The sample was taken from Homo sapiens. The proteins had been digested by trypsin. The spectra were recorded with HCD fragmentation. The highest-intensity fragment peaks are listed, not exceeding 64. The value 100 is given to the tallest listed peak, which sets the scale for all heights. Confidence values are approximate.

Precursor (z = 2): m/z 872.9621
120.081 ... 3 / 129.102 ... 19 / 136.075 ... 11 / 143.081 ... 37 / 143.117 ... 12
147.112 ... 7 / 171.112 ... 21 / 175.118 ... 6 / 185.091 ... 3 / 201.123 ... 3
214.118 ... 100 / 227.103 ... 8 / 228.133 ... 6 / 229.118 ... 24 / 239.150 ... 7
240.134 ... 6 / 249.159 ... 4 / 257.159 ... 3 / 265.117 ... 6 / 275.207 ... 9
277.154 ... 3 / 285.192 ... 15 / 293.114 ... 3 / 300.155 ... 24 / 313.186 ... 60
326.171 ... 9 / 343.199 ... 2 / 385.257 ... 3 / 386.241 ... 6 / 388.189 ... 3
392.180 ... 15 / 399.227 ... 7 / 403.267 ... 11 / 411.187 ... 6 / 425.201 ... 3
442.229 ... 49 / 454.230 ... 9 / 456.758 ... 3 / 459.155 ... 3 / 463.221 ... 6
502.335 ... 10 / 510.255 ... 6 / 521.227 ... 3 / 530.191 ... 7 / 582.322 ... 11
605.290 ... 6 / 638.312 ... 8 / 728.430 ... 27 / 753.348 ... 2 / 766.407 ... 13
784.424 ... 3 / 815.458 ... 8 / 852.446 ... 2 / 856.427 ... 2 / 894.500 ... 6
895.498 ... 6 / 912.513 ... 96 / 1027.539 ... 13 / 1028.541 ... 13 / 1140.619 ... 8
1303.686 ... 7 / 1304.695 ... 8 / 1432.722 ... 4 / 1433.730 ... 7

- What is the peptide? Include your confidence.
  [+43.0058]-VAVEYLDPSPEVQKK [0.99]

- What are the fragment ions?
  147.112 y1; 275.207 y2; 403.267 y3; 502.335 y4; 728.430 y6; 815.458 y7; 912.513 y8; 456.758 y8 2+; 1027.539 y9; 1140.619 y10; 1303.686 y11; 1432.722 y12; 766.407 y13 2+; 143.081 b1; 214.118 b2; 313.186 b3; 442.229 b4; 605.290 b5; 129.102 y1-H2O; 385.257 y3-H2O; 386.241 y3-NH3; 399.227 y7-H2O 2+; 894.500 y8-H2O; 895.498 y8-NH3; 285.192 a3; 143.117 internal AV-CO; 171.112 internal AV; 185.091 internal PS; 201.123 internal VE-CO; 227.103 internal PE; 228.133 internal VQ; 229.118 internal VE; 249.159 internal YL-CO; 257.159 internal QK; 265.117 internal EY-CO; 277.154 internal YL; 293.114 internal EY; 300.155 internal AVE; 326.171 internal LDP; 392.180 internal VEY; 411.187 internal PSPE; 454.230 internal PEVQ; 463.221 internal AVEY; 510.255 internal PSPEV; 582.322 internal PEVQK; 638.312 internal PSPEVQ; 136.075 imm Y; 1028.541 y9 13C; 1304.695 y11 13C

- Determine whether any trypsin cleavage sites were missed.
  The number of missed sites is 1: after K14.

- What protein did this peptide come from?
  Mitotic checkpoint protein BUB3 (BUB3, O43684), residues 203 to 217.

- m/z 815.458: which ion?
  m/z 815.458 is y7: the last 7 residues (SPEVQKK), charge 1+.